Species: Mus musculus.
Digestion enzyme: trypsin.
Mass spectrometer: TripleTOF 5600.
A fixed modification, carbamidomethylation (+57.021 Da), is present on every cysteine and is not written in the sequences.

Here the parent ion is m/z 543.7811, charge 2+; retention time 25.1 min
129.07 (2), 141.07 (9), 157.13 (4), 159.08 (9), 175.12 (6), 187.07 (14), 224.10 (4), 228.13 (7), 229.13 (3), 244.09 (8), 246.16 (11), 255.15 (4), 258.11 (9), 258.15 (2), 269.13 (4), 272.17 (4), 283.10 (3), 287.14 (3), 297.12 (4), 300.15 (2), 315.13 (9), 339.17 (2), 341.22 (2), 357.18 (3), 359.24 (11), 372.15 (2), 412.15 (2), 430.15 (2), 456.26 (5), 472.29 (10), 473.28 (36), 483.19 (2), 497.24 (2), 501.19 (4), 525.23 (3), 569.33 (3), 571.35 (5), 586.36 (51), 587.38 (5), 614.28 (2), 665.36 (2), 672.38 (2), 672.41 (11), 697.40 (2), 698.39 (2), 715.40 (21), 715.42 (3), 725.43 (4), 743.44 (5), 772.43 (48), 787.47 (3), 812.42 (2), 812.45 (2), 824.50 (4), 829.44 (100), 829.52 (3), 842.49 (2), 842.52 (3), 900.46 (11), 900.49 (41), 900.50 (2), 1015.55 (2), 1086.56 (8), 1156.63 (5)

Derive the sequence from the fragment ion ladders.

The precursor appears at m/z 543.7811 with charge 2+; its neutral mass is 1085.548 Da.

Here is the y series, read from the C-terminus and starting from water plus a proton (19.018):
y1 175.12: +156.10 = R
y2 246.16: +71.04 = A
y3 359.24: +113.08 = L/I
y4 473.28: +114.04 = N
y5 586.36: +113.08 = L/I
y6 715.40: +129.04 = E
y7 772.43: +57.03 = G
y8 829.44: +57.01 = G
y9 900.49: +71.05 = A
From the last y ion up to MH+: 186.06 = possibly W, or A + D, or E + G

In the b series, reading runs from the N-terminus and begins at a proton (1.007):
b? 187.07: +186.06 = possibly W, or A + D, or E + G
b? 258.11: +71.04 = A
b? 315.13: +57.02 = G
b? 372.15: +57.02 = G
b? 501.19: +129.04 = E
b? 614.28: +113.09 = L/I

Sequence with mass gaps: [186.06 Da]AGGELNLAR. L is written for L/I.

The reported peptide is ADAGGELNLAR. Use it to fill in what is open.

186.06 Da is AD, whose residues add up to 186.064.
Its calculated mass is 1085.547 Da, and the precursor gives 1085.548.

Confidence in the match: almost certain, 99%
Peak annotations: 129.07: internal AG, 159.08: a2, 175.12: y1, 187.07: b2, 228.13: internal LN, 229.13: y2-17, 244.09: internal DAG, 246.16: y2, 258.11: b3, 287.14: a4, 297.12: b4-18, 300.15: internal GEL, 315.13: b4, 359.24: y3, 372.15: b5, 456.26: y4-17, 473.28: y4, 483.19: b6-18, 501.19: b6, 569.33: y5-17, 586.36: y5, 614.28: b7, 697.40: y6-18, 698.39: y6-17, 715.40: y6, 772.43: y7, 812.42: y8-17, 829.44: y8, 900.49: y9, 1086.56: parent